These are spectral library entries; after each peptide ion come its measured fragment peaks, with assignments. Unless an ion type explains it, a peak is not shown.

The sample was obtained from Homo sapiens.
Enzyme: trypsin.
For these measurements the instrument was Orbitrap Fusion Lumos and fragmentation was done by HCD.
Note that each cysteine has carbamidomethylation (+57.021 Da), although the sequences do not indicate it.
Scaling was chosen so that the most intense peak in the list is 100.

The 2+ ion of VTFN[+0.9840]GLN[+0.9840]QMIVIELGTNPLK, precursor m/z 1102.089
mz 120.08 abund 49 <imm. F>
mz 129.10 abund 7 <y1-H2O+>
mz 147.11 abund 13 <y1+>
mz 173.13 abund 18 <a2+>
mz 183.11 abund 16 <b2-H2O+>
mz 183.15 abund 7 <int PL-CO>
mz 201.12 abund 24 <b2+>
mz 211.14 abund 7 <int PL>
mz 221.13 abund 11 <int TF-CO>
mz 229.12 abund 8 <int LN[+0.9840]>
mz 243.13 abund 7 <int IE>
mz 244.09 abund 16 <int N[+0.9840]Q>
mz 249.12 abund 8 <int TF>
mz 260.20 abund 6 <y2+>
mz 263.10 abund 5 <int FN[+0.9840]>
mz 286.14 abund 17 <int N[+0.9840]GL>
mz 320.12 abund 15 <int FN[+0.9840]G>
mz 325.19 abund 6 <int NPL>
mz 330.18 abund 17 <b3-H2O+>
mz 342.20 abund 5 <int VIE>
mz 357.18 abund 9 <int LN[+0.9840]Q>
mz 357.25 abund 68 <y3+>
mz 364.15 abund 7 <int TFN[+0.9840]>
mz 375.13 abund 13 <int N[+0.9840]QM>
mz 401.17 abund 31 <int N[+0.9840]GLN[+0.9840]>
mz 433.21 abund 6 <int FN[+0.9840]GL>
mz 454.27 abund 12 <y4-NH3+>
mz 471.29 abund 27 <y4+>
mz 488.22 abund 12 <int LN[+0.9840]QM>
mz 502.23 abund 9 <b5-H2O+>
mz 520.24 abund 7 <b5+>
mz 572.34 abund 16 <y5+>
mz 615.31 abund 9 <b6-H2O+>
mz 629.36 abund 62 <y6+>
mz 730.34 abund 6 <b7-H2O+>
mz 742.45 abund 53 <y7+>
mz 853.49 abund 10 <y8-H2O+>
mz 858.40 abund 7 <b8-H2O+>
mz 871.49 abund 67 <y8+>
mz 984.57 abund 79 <y9+>
mz 989.44 abund 7 <b9-H2O+>
mz 1007.45 abund 5 <b9+>
mz 1065.64 abund 6 <y10-H2O+>
mz 1083.64 abund 100 <y10+>
mz 1196.73 abund 60 <y11+>
mz 1327.77 abund 37 <y12+>
mz 1438.80 abund 10 <y13-NH3+>
mz 1455.83 abund 17 <y13+>
mz 1570.85 abund 27 <y14+>
mz 1683.94 abund 6 <y15+>
mz 1855.98 abund 6 <y17+>
P(correct): 0.95